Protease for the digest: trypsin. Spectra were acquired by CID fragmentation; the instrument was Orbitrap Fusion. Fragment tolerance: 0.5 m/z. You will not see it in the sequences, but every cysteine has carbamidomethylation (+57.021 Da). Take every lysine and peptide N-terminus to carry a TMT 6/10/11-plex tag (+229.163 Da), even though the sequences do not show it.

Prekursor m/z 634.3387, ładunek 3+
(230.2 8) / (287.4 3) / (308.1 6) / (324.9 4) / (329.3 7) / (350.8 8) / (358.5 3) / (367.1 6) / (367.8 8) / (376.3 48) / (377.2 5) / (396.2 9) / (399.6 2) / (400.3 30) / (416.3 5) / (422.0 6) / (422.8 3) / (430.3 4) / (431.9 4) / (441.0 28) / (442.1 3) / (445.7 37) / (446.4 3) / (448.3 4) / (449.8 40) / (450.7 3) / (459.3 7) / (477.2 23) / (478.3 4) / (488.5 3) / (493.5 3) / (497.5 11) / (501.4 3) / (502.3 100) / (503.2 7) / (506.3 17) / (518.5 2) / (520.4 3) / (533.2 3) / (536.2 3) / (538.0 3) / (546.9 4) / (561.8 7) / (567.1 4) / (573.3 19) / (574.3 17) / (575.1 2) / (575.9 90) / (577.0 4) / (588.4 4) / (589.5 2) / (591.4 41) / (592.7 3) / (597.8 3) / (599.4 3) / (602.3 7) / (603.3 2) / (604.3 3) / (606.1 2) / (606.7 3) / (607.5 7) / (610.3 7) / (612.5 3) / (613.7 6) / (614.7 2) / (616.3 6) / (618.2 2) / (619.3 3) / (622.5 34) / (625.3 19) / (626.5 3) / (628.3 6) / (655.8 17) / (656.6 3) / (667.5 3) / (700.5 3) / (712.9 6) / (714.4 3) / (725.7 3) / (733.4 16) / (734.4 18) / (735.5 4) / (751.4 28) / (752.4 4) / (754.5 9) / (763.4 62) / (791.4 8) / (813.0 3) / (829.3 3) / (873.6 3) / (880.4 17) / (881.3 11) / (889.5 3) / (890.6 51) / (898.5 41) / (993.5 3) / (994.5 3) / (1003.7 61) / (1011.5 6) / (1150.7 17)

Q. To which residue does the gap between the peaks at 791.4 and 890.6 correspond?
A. Spacing 99.2 -> valine (V), residue mass 99.1.

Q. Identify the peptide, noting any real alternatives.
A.
  SVSQCVIFCNTK: 99%

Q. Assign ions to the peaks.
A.
y1 376.3
y2 477.2
y3 591.4
y4 751.4
y5 898.5
y5(2+) 449.8
y6 1011.5
y6(2+) 506.3
b2 416.3
b5 791.4
b5(2+) 396.2
b6 890.6
b6(2+) 445.7
b7 1003.7
b7(2+) 502.3
b8 1150.7
b8(2+) 575.9
b9(2+) 655.8
b11(2+) 763.4
y3-18 573.3
y4-18 733.4
y5-18 880.4
y6-18(2+) 497.5
b11-18(2+) 754.5
y4-17 or y10-18(2+) 734.4
y1 M+1 377.2
y2 M+1 478.3
y4 M+1 752.4
y5-18 M+1 881.3

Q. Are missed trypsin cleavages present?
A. The peptide contains none.

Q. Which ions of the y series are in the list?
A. y1, y2, y3, y4, y5 and y6.

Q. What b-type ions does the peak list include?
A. b2, b5, b6, b7, b8, b9 and b11.